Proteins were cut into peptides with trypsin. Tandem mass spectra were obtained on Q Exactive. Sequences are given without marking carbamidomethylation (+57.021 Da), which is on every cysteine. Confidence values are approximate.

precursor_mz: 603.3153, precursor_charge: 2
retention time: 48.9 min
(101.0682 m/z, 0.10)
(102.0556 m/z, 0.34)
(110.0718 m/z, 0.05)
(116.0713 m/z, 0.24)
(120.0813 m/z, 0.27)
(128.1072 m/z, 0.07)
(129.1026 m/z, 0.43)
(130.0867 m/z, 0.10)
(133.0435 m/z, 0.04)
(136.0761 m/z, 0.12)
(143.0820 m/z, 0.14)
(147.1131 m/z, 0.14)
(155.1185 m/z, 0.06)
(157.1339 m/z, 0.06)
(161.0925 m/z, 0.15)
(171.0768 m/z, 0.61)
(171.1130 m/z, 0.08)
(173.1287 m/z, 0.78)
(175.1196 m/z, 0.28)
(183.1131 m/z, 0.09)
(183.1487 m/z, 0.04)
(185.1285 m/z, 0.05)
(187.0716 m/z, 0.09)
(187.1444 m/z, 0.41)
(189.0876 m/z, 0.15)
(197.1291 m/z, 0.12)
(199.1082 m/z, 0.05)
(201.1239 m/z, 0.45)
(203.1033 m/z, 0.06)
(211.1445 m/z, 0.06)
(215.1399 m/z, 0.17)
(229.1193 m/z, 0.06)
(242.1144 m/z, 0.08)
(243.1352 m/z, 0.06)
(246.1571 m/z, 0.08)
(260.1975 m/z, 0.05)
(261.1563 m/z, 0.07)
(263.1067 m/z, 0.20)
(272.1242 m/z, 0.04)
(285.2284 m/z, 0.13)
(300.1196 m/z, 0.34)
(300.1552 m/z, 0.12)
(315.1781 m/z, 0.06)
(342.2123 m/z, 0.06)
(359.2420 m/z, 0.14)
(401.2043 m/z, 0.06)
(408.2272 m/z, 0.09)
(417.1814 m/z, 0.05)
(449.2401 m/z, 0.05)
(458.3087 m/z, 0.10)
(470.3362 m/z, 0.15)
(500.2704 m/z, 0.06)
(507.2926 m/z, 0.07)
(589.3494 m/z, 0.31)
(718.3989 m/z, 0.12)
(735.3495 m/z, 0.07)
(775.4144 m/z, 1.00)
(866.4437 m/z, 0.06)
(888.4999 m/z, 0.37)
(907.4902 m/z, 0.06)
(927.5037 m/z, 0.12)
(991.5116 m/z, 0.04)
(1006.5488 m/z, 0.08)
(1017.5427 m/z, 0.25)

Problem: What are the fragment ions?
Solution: y1 at 175.1196; y2 at 246.1571; y3 at 359.2420; y4 at 458.3087; y5 at 589.3494; y6 at 718.3989; y7 at 775.4144; y8 at 888.4999; y9 at 1017.5427; b2 at 189.0876; y3-NH3 at 342.2123; y9-H2O^2 at 500.2704; b2-H2O at 171.0768; b3-H2O at 300.1196; a2 at 161.0925; ELG internal at 300.1552; TELG internal at 401.2043; GEMV internal at 417.1814; Imm-E at 102.0556

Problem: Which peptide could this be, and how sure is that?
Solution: STELGEMVLAR
Posterior probability: 99%

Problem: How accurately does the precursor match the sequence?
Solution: The theoretical m/z is 603.3134, which gives an error of +3.2 ppm.

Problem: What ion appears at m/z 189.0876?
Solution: m/z 189.0876 represents b2, namely the first 2 residues (ST), charge 1+.